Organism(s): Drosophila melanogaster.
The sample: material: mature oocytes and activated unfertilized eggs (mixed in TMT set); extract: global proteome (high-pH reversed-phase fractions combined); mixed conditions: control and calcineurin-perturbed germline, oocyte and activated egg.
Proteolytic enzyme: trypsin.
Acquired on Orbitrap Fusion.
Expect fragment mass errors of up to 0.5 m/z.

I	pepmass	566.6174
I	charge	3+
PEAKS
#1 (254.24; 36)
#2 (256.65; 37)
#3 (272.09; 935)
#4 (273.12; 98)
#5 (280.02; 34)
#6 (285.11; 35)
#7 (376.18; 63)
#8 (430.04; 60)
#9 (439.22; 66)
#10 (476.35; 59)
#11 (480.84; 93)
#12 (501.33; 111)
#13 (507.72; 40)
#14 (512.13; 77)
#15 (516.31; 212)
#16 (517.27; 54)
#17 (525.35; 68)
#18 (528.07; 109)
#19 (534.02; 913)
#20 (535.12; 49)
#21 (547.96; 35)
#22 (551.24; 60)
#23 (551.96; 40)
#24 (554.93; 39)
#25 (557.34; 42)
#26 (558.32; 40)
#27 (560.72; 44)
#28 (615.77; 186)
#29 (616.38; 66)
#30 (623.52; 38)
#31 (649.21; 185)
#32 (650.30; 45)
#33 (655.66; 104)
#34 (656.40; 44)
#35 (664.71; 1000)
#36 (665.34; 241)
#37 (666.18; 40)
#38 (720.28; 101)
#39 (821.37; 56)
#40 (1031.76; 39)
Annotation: 272.09 is y2 +PR, 649.21 is y5 +PVT(+79.97), 720.28 is y6 +A, 821.37 is y7 +T, 439.22 is b6²⁺, 623.52 is b10²⁺, 551.24 is y5-H3PO4, 512.13 is b3-H3PO4, 256.65 is b3-H3PO4²⁺, 285.11 is b4-H3PO4²⁺, 480.84 is b7-H2O²⁺, 476.35 is b8-H3PO4²⁺, 664.71 is b11-H3PO4²⁺, 516.31 is y9²⁺ or b8-H2O²⁺, 534.02 is parent-H3PO4³⁺, 560.72 is parent-H2O³⁺
First choice: (+229.16)-RGS(+79.97)GPLTAPVT(+79.97)PR
Confidence: 99%
Alternative assignments: n/a
Molecular formula: C64[13C]4H119N20[15N]O25P2
Explained intensity: 70%
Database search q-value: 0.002
Protein: Ankyrin repeat and LEM domain-containing protein 2 homolog (Ankle2, Q8MQX9)
Protein positions: 1087-1099
Organism: Drosophila melanogaster
Residues whose order the peaks leave open: R1-L6, P9-V10, P12-R13